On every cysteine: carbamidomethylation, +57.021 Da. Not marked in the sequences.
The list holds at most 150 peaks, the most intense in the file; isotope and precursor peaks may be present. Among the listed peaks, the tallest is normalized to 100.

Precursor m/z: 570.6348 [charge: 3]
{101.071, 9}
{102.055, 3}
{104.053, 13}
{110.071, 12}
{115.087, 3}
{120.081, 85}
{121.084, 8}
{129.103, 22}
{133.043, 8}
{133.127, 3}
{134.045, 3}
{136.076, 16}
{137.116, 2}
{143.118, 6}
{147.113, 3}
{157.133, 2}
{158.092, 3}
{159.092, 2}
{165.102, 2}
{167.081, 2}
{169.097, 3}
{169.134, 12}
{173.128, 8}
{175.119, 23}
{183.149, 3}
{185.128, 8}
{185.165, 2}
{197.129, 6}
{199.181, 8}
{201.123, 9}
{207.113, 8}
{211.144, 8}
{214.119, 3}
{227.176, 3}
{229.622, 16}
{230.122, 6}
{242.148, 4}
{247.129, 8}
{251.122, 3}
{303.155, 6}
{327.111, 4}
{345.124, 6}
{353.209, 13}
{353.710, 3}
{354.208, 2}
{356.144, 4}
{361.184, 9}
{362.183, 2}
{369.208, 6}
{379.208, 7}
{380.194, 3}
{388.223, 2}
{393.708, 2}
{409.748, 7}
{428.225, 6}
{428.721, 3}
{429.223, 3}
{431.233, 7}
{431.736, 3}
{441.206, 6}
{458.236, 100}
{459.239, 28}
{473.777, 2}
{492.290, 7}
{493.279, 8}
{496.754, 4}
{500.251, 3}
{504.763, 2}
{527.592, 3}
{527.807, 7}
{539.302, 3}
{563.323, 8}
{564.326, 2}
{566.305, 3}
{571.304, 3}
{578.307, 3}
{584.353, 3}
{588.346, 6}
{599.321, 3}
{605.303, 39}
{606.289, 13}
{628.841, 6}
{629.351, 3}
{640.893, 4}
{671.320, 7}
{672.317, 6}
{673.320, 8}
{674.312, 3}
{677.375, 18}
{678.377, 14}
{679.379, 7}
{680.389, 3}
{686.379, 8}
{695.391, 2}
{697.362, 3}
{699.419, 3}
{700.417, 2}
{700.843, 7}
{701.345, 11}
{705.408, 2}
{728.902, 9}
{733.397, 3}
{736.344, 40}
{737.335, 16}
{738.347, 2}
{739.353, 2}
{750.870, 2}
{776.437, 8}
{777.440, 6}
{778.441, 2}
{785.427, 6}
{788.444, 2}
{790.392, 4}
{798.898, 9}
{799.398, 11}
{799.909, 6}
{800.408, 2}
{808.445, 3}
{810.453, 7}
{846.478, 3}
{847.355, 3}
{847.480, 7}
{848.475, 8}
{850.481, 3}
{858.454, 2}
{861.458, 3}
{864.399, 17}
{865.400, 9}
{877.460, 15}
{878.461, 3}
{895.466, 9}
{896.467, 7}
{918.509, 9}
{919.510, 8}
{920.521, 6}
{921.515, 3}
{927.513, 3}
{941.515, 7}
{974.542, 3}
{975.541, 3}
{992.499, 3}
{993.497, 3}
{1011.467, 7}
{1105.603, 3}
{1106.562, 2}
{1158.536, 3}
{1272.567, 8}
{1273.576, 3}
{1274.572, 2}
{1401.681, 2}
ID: IPVKNFFQMFPADR - secure, 99%
PTMs: none
Formula: C81H120N20O19S
Bonds covered: 12 of 13
Protein: 1-phosphatidylinositol 4,5-bisphosphate phosphodiesterase beta-2 (PLCB2, Q00722)
Location: 165-178
Residues whose order the peaks leave open: A12-D13
Fragment annotation: 101.071 is imm(Q), 104.053 is imm(M), 120.081 is imm(F), 121.084 is imm(F) isotope, 158.092 is y1-NH3, 169.097 is int(PA), 169.134 is int(PV-CO), 175.119 is y1, 183.149 is a2, 197.129 is int(PV), 211.144 is b2, 229.622 is y4++, 230.122 is y4++ isotope, 303.155 is y5++, 361.184 is y3, 362.183 is y3 isotope, 441.206 is y4-NH3, 458.236 is y4, 459.239 is y4 isotope, 605.303 is y5, 699.419 is b6, 700.417 is b6 isotope, 700.843 is y11++, 701.345 is y11++ isotope, 733.397 is int(PVKNFF), 736.344 is y6, 790.392 is y13-NH3++, 798.898 is y13++, 799.398 is y13++ isotope, 846.478 is b7, 864.399 is y7, 865.400 is y7 isotope, 974.542 is b8, 975.541 is b8 isotope, 1011.467 is y8, 1158.536 is y9, 1272.567 is y10, 1273.576 is y10 isotope, 1274.572 is y10 2nd isotope

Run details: The specimen is from Homo sapiens. Sample details: extract: whole proteome; method: triplex SILAC (light/medium/heavy), basic reversed-phase fractionation, Q Exactive; silac mix: light DMSO, medium lenalidomide 1 uM, heavy lenalidomide 10 uM; fraction: 10. Proteolysis: trypsin. The fragmentation method was HCD.